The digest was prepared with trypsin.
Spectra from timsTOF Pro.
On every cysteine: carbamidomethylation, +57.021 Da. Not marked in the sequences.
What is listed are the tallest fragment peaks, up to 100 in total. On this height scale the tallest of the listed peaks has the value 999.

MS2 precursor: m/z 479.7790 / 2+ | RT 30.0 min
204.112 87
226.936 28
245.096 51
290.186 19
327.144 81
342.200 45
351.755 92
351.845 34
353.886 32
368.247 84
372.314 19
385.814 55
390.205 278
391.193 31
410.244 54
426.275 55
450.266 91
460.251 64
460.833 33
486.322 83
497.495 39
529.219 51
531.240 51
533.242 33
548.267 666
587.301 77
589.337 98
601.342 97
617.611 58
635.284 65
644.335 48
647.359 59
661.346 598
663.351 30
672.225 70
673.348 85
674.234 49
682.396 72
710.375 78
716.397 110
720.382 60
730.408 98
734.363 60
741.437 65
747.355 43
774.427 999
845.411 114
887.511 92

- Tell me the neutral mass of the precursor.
  A neutral mass of 957.543 Da follows from (m/z − 1.00728) × 2.

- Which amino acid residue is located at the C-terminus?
  Lysine [K].

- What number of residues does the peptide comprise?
  Residues: 9.

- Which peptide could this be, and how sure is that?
  - ALLISAQDK 99%

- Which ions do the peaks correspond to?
  531.240 (y5-NH3); 548.267 (y5); 661.346 (y6); 774.427 (y7); 887.511 (y8)

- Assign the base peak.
  The signal at m/z 774.427 corresponds to y7, namely the last 7 residues (LISAQDK), charge 1+.

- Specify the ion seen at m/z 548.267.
  m/z: 548.267 | Ion: y5 | Description: the last 5 residues (SAQDK), charge 1+